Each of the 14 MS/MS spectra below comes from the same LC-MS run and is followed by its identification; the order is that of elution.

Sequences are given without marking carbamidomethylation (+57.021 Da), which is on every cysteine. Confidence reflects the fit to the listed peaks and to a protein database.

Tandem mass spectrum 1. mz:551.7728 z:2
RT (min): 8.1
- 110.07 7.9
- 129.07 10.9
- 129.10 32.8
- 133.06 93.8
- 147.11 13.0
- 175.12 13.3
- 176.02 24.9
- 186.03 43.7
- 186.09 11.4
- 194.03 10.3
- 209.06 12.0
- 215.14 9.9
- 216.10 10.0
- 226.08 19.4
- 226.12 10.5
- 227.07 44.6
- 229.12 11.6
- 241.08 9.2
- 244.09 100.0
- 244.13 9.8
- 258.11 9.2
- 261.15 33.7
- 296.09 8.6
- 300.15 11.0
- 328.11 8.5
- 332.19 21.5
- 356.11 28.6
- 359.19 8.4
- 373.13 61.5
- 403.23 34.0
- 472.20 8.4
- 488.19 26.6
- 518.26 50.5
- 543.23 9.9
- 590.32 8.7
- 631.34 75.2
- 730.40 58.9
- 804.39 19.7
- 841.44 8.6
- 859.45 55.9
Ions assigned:
y1 +K	147.11
y2 +N	261.15
y3 +A	332.19
y4 +A	403.23
y5 +D	518.26
y6 +I	631.34
y7 +V	730.40
y8 +E	859.45
b2 +DQ	244.09
b3 +E	373.13
b4 +V	472.20
y1-H2O	129.10
y2-NH3	244.13
y8-H2O	841.44
b2-H2O	226.08
b2-NH3	227.07
b3-NH3	356.11
a2	216.10
internal AN	186.09
internal EV	229.12
internal QE	258.11
internal IDA	300.15
Match: DQEVIDAANK (prob. 0.99)
Elemental formula: C45H75N13O19

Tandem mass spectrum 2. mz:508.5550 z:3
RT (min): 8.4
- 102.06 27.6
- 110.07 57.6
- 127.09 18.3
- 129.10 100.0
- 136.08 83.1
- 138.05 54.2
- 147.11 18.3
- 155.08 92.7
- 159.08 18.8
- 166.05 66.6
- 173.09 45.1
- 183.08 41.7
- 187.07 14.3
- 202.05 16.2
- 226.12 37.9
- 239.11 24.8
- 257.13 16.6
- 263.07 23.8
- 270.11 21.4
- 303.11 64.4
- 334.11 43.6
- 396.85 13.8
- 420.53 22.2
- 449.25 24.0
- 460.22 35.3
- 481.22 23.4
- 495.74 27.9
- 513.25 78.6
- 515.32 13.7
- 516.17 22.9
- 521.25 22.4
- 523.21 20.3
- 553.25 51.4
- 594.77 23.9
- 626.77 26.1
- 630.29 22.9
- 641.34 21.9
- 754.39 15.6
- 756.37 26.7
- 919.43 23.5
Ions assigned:
y1 +M[+15.9949]	166.05
y2 +H	303.11
y4 +PI	513.25
y4++	257.13
y5 +K	641.34
y6 +D	756.37
y7 +Y	919.43
y7++	460.22
y8++ +A	495.74
y9++ +D	553.25
y10++ +M[+15.9949]	626.77
y2-CH4SO	239.11
y4-CH4SO	449.25
y9-CH4SO++	521.25
y10-CH4SO++	594.77
b2-H2O	183.08
b5-H2O	516.17
a1	102.06
a2	173.09
internal DA-CO	159.08
internal DA	187.07
internal M[+15.9949]D	263.07
internal AM[+15.9949]D	334.11
imm. H	110.07
imm. Y	136.08
Match: EAAM[+15.9949]DAYDKPIHM[+15.9949] (prob. 0.99)
Elemental formula: C64H98N16O23S2

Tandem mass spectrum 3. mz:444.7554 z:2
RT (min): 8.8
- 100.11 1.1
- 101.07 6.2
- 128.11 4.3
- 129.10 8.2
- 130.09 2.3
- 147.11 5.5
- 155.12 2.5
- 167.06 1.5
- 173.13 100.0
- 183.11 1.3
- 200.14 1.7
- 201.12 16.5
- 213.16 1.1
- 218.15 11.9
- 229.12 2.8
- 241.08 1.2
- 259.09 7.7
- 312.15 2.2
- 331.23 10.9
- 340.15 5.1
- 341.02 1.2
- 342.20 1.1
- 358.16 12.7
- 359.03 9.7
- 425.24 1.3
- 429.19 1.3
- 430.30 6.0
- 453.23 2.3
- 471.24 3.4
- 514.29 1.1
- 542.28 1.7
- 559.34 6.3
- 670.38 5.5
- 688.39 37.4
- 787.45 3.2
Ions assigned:
y1 +K	147.11
y2 +A	218.15
y3 +L	331.23
y4 +V	430.30
y5 +E	559.34
y6 +E	688.39
y7 +V	787.45
b2 +TV	201.12
y1-H2O	129.10
y1-NH3	130.09
y2-H2O	200.14
y6-H2O	670.38
b2-H2O	183.11
b3-H2O	312.15
a2	173.13
internal VL	213.16
internal VE	229.12
internal EE-H2O	241.08
internal EE	259.09
internal VEE-H2O	340.15
internal EVL	342.20
internal VEE	358.16
internal EEVL	471.24
Match: TVEEVLAK (prob. 0.99)
Elemental formula: C39H69N9O14

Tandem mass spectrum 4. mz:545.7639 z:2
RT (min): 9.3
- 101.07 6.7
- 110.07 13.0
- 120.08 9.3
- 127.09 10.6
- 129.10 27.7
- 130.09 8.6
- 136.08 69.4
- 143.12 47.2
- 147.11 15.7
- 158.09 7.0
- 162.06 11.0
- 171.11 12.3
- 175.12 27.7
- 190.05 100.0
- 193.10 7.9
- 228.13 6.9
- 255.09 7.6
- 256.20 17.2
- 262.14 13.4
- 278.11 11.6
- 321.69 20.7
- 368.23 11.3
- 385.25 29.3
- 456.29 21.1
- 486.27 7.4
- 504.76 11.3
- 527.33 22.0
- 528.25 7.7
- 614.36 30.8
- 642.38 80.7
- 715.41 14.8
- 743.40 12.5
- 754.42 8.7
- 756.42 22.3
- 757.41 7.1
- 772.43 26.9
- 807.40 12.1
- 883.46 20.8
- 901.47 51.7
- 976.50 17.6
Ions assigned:
y1 +R	175.12
y3 +PI	385.25
y4 +A	456.29
y5 +A	527.33
y6 +S	614.36
y7 +T	715.41
y8 +G	772.43
y9 +E	901.47
b1 +[+42.0106]-M[+15.9949]	190.05
y1-NH3	158.09
y3-NH3	368.23
y8-H2O	754.42
y9-H2O	883.46
b2-CH4SO	255.09
a1	162.06
Match: [+42.0106]-M[+15.9949]EGTSAAPIR (prob. 0.99)
Elemental formula: C44H75N13O17S

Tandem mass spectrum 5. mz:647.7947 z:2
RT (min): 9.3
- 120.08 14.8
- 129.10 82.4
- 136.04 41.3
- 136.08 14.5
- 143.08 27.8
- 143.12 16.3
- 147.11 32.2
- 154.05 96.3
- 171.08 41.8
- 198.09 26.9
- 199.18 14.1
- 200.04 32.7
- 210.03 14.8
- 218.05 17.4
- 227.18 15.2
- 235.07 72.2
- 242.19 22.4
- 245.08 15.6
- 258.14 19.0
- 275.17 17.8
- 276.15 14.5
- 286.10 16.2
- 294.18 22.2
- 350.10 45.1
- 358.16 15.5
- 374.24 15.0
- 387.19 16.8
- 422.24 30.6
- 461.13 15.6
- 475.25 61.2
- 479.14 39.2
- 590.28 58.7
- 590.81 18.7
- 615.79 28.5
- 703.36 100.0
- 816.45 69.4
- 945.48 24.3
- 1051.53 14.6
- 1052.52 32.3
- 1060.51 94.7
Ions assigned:
y1 +K	147.11
y2 +E	276.15
y4 +AQ	475.25
y5 +D	590.28
y6 +L	703.36
y7 +I	816.45
y8 +E	945.48
y9 +D	1060.51
b2 +SM[+15.9949]	235.07
b3 +D	350.10
b4 +E	479.14
y1-H2O	129.10
y2-H2O	258.14
y3-NH3	387.19
b2-CH4SO	171.08
b3-CH4SO	286.10
b4-H2O	461.13
precursor-CH4SO++	615.79
internal IL-CO	199.18
internal IL	227.18
internal DE	245.08
internal DEI	358.16
Match: SM[+15.9949]DEILDAQEK (prob. 0.99)
Elemental formula: C52H87N13O23S

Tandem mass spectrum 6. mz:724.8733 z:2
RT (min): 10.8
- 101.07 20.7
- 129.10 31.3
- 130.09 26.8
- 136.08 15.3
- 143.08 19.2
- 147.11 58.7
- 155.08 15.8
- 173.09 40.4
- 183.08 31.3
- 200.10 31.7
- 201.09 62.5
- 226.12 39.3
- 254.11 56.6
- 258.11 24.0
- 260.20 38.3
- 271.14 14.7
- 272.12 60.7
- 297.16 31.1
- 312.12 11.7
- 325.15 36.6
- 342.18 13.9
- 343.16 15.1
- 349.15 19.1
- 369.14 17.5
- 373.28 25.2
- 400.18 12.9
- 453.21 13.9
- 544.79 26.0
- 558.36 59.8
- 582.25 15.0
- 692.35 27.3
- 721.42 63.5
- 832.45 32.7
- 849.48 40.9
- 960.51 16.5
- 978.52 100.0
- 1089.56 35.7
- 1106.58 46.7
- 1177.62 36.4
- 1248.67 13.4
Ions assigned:
y1 +K	147.11
y2 +L	260.20
y3 +I	373.28
y5 +GQ	558.36
y6 +Y	721.42
y7 +Q	849.48
y8 +E	978.52
y9 +Q	1106.58
y10 +A	1177.62
b2 +EA	201.09
b3 +A	272.12
b4 +A	343.16
y1-H2O	129.10
y1-NH3	130.09
y7-NH3	832.45
y8-H2O	960.51
y9-NH3	1089.56
y9-H2O++	544.79
b2-H2O	183.08
b3-H2O	254.11
b4-H2O	325.15
b5-H2O	453.21
b6-H2O	582.25
a2	173.09
internal AA	143.08
internal AQ	200.10
internal QE	258.11
internal AAQ	271.14
internal AAAQ	342.18
internal QYG	349.15
internal AAQE	400.18
imm. Q	101.07
imm. Y	136.08
Match: EAAAQEQYGQILK (prob. 0.99)
Elemental formula: C63H101N17O22

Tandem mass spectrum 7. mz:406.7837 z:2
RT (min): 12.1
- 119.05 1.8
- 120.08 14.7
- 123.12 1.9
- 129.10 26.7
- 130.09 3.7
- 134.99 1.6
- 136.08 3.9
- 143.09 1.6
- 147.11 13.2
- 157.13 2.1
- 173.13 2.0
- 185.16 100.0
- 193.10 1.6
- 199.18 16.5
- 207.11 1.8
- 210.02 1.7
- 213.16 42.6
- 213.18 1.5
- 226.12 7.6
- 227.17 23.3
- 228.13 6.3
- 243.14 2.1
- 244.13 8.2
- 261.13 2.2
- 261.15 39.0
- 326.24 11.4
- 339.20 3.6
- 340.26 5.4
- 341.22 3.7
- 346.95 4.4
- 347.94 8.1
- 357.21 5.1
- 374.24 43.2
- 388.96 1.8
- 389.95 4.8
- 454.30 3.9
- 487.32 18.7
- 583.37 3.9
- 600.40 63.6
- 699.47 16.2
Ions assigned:
y1 +K	147.11
y2 +N	261.15
y3 +L	374.24
y4 +I	487.32
y5 +L	600.40
y6 +V	699.47
b2 +IV	213.16
b3 +L	326.24
y1-H2O	129.10
y1-NH3	130.09
y2-H2O	243.14
y2-NH3	244.13
y3-NH3	357.21
y5-NH3	583.37
a2	185.16
internal LI-CO	199.18
internal LI	227.17
internal LN	228.13
internal LIL	340.26
internal ILN	341.22
internal LILN	454.30
Match: IVLILNK (prob. 0.99)
Elemental formula: C39H73N9O9

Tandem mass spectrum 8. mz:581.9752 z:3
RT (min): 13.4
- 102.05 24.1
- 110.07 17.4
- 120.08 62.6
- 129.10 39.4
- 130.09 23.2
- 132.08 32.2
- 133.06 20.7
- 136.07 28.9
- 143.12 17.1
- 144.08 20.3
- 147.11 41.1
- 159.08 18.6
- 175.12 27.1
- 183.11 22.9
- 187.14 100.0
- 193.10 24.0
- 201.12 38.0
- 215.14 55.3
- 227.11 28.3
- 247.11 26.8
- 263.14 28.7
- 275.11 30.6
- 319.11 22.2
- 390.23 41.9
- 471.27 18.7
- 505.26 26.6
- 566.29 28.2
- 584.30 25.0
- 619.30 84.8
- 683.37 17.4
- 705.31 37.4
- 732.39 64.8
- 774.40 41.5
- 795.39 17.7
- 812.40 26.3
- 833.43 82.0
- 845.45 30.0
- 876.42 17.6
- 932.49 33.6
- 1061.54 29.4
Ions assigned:
y1 +K	147.11
y4 +GSV	390.23
y5 +D	505.26
y6 +N	619.30
y7 +L	732.39
y8 +T	833.43
y9 +V	932.49
y10 +E	1061.54
b2 +IT	215.14
b6	584.30
b7 +V	683.37
b8 +E	812.40
y1-H2O	129.10
y1-NH3	130.09
b6-H2O	566.29
b8-NH3	795.39
a2	187.14
internal TG	159.08
internal TV-H2O	183.11
internal TV	201.12
imm. E	102.05
Match: ITGPNTVEVTLNDGSVK (prob. 0.99)
Elemental formula: C74H126N20O28

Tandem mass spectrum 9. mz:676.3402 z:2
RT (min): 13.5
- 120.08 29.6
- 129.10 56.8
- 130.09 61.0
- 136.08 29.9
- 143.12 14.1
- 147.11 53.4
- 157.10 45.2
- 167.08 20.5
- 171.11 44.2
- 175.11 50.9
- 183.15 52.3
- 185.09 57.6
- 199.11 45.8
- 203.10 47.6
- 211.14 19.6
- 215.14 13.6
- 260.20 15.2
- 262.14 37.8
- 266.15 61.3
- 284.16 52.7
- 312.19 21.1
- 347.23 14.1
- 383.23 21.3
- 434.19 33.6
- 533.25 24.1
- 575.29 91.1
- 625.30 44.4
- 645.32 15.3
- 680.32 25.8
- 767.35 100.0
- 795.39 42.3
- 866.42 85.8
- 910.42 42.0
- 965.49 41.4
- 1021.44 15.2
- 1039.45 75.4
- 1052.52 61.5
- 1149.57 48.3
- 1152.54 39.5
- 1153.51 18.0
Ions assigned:
y1 +K	147.11
y2 +D	262.14
y4 +GD	434.19
y5 +V	533.25
y6 +F	680.32
y7 +S	767.35
y8 +V	866.42
y9 +V	965.49
y10 +S	1052.52
y11 +P	1149.57
y11++	575.29
b2 +TT	203.10
y1-H2O	129.10
y1-NH3	130.09
b2-H2O	185.09
a2	175.11
internal VG	157.10
internal TP-CO	171.11
internal TP	199.11
internal PSV-H2O	266.15
internal PSV	284.16
internal PSVV	383.23
imm. F	120.08
Match: TTPSVVSFVGDDK (prob. 0.99)
Elemental formula: C59H94N14O22

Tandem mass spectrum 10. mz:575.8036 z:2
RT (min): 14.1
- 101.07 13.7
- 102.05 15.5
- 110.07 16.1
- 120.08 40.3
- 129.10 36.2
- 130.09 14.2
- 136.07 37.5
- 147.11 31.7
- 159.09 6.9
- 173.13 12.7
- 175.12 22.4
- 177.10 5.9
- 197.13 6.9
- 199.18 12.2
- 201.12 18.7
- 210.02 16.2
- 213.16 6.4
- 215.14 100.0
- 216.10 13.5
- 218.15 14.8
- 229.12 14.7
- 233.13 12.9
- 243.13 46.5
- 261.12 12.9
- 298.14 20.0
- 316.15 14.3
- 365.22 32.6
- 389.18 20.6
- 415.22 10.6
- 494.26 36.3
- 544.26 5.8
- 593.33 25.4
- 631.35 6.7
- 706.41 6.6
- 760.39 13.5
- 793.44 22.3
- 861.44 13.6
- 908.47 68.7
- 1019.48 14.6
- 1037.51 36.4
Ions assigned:
y1 +K	147.11
y2 +A	218.15
y3 +F	365.22
y4 +E	494.26
y5 +V	593.33
y6 +L	706.41
y7 +S	793.44
y8 +D	908.47
y9 +E	1037.51
b2 +IE	243.13
y1-H2O	129.10
y1-NH3	130.09
y2-NH3	201.12
a2	215.14
internal LV	213.16
internal VE	229.12
internal DSL-H2O	298.14
internal DSL	316.15
internal DSLV	415.22
imm. E	102.05
imm. F	120.08
Match: IEDSLVEFAK (prob. 0.99)
Elemental formula: C52H83N11O18

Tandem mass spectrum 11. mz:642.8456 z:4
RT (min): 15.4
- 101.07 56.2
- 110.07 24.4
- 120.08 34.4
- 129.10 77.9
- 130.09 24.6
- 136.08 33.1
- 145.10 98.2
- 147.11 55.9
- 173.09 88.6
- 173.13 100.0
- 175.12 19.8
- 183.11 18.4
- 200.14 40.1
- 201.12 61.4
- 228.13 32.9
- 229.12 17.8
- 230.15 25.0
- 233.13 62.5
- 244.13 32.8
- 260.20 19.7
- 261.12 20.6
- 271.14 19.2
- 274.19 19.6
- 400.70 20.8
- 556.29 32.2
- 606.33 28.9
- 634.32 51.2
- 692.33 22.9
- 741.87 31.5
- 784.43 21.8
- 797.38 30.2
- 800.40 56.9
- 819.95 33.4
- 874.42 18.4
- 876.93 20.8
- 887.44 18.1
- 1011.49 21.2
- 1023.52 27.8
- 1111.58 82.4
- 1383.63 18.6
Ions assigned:
y1 +R	175.12
y2 +V	274.19
y6	800.40
y6++	400.70
y9 +PTL	1111.58
y9++	556.29
y13++	784.43
y14++ +A	819.95
b2 +SL	201.12
b2-H2O	183.11
a2	173.13
imm. Q	101.07
imm. H	110.07
imm. Y	136.08
Match: SLQM[+15.9949]LNNLANITKPTLPYHEVR (prob. 0.90)
Elemental formula: C113H186N32O34S

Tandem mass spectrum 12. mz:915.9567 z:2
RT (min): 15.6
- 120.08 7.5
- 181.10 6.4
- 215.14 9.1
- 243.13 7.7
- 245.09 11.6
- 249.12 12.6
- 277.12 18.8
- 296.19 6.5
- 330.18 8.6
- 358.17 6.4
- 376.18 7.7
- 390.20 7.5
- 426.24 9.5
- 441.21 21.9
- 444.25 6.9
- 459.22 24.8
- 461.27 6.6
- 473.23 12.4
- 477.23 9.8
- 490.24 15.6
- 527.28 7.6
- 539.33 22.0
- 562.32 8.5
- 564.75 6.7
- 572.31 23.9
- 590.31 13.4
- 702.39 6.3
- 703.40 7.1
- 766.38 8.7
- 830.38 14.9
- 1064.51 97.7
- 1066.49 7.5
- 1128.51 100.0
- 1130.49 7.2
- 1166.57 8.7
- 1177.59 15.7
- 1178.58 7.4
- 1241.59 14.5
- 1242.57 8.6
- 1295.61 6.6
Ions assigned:
y4	490.24
y7 +PNE	830.38
y10 +PSN	1128.51
y10++	564.75
y11 +L	1241.59
b2 +EF	277.12
b3 +V	376.18
b4 +T	477.23
b5 +L	590.31
b6 +L	703.40
y4-CH4SO	426.24
y7-CH4SO	766.38
y10-CH4SO	1064.51
y11-CH4SO	1177.59
b3-H2O	358.17
b4-H2O	459.22
b5-H2O	572.31
a2	249.12
a5	562.32
internal TL	215.14
internal FVTL	461.27
imm. F	120.08
Match: EFVTLLPSNPNEPAM[+15.9949]R (prob. 0.90)
Elemental formula: C80H127N21O26S

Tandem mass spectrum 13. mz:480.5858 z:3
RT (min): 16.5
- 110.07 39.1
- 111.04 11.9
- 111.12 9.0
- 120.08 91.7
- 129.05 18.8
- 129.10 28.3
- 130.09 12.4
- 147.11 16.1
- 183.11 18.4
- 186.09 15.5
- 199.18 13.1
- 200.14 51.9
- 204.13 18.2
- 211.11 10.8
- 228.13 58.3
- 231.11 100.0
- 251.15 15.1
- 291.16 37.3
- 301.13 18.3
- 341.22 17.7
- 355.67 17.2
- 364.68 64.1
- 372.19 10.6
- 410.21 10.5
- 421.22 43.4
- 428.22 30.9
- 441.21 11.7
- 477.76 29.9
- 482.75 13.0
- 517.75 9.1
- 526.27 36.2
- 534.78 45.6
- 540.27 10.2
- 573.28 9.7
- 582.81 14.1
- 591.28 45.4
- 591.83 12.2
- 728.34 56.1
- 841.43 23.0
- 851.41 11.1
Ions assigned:
y1 +K	147.11
y2 +G	204.13
y3 +S	291.16
y4 +H	428.22
y5 +Y	591.28
y6 +H	728.34
y6++	364.68
y7 +L	841.43
y7++	421.22
y8++ +L	477.76
y9++ +N	534.78
b3 +[-17.0265]-QFL	372.19
y1-H2O	129.10
y1-NH3	130.09
y4-H2O	410.21
y5-H2O	573.28
y6-H2O++	355.67
y9-NH3++	526.27
y10-NH3++	582.81
a2	231.11
internal LN-CO	200.14
internal LN	228.13
internal LH	251.15
internal HY	301.13
internal LNL	341.22
imm. H	110.07
imm. F	120.08
Match: [-17.0265]-QFLNLLHYHSGK (prob. 0.99)
Elemental formula: C68H98N18O17

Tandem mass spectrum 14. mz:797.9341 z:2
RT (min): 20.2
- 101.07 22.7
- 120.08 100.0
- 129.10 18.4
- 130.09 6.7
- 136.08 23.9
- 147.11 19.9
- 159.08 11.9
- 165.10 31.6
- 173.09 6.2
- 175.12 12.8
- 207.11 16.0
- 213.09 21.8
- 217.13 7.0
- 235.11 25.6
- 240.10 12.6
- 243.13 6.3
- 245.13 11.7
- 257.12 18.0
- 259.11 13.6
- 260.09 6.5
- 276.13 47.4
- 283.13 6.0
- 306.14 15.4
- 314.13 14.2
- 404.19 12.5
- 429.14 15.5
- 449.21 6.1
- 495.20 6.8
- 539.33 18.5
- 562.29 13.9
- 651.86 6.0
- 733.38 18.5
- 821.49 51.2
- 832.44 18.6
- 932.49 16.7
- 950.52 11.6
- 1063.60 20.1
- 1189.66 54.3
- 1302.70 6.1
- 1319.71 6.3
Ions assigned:
y1 +K	147.11
y7	821.49
y8 +E	950.52
y9 +L	1063.60
y11 +QQ	1319.71
b2 +FQ	276.13
b3 +Q	404.19
y1-H2O	129.10
y1-NH3	130.09
y11-NH3	1302.70
y11-NH3++	651.86
b2-NH3	259.11
internal PFGF	449.21
imm. Q	101.07
imm. F	120.08
Match: FQQQLEPFGFIIK (prob. 0.99)
Elemental formula: C78H115N17O19

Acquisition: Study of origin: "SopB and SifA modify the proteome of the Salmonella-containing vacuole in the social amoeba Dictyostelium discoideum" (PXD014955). Species in the dataset: Dictyostelium discoideum and Salmonella enterica subsp. enterica serovar Typhimurium str. 14028S. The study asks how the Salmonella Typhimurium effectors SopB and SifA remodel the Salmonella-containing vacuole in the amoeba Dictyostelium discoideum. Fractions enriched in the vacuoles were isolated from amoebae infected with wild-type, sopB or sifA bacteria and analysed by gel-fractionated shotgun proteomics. Recorded for this sample: fraction: gel slice 5. For digestion, trypsin was used. For these measurements the instrument was Q Exactive and fragmentation was done by HCD.